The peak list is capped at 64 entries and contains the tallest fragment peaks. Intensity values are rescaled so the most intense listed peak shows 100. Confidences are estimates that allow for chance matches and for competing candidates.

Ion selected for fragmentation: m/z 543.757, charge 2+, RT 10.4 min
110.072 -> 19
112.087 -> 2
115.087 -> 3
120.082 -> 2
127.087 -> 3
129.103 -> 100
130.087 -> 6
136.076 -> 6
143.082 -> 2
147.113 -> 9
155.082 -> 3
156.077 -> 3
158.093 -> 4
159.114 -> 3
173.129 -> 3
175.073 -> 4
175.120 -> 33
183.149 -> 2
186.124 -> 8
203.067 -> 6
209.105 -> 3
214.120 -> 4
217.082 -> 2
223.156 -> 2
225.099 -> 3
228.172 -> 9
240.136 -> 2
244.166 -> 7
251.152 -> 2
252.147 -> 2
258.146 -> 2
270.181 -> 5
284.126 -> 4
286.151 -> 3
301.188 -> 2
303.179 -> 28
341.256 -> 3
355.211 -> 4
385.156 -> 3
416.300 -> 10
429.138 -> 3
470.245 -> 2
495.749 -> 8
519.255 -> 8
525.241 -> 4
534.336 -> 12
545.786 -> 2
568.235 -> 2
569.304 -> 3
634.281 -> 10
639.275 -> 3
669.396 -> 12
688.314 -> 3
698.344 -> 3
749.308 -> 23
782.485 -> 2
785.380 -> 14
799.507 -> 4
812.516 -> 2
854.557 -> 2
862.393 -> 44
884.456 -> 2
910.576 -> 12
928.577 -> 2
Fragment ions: {"110.07": "Imm-H", "129.10": "y1-18", "130.09": "y1-17", "147.11": "y1", "175.07": "a2", "203.07": "b2", "284.13": "b3-18", "355.21": "y3", "470.25": "y4", "569.30": "y5", "698.34": "y6", "785.38": "y7", "884.46": "y8"}
Candidates, best first:
1. DSVSEVDHAK [very high, 99%]
Modified residues: none | Molecular formula: C44H71N13O19 | Calculated mass: 1085.4989 Da | Intensity explained: 35% | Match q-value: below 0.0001 | Precursor neutral mass: 1085.499 Da

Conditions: Proteins were cut into peptides with trypsin. Tandem mass spectra were obtained by HCD.